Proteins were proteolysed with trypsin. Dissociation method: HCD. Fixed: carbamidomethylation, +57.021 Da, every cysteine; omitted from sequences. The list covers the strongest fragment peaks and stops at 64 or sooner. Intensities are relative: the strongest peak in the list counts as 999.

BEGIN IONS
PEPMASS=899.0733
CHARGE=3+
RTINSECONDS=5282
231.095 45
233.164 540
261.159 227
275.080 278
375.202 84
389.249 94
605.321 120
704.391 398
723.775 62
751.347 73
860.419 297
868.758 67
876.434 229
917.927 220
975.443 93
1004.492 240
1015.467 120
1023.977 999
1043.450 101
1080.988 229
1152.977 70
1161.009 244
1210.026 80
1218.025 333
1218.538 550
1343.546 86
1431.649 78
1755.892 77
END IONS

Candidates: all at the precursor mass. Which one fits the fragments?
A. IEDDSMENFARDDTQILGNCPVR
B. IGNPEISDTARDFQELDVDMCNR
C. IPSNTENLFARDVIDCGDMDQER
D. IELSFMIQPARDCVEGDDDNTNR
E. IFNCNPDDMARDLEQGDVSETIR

E, that is, IFNCNPDDMARDLEQGDVSETIR.

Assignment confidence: near certain, 99%
Interpreted peaks: 231.095 (internal-ET); 233.164 (a2+); 261.159 (b2+); 275.080 (internal-NC); 375.202 (b3+); 389.249 (y3+); 605.321 (y5+); 704.391 (y6+); 860.419 (y15++); 876.434 (y8+); 917.927 (y16++); 975.443 (y17++); 1004.492 (y9+); 1015.467 (y18-NH3++); 1023.977 (y18++); 1080.988 (y19++); 1161.009 (y20++); 1218.025 (y21++)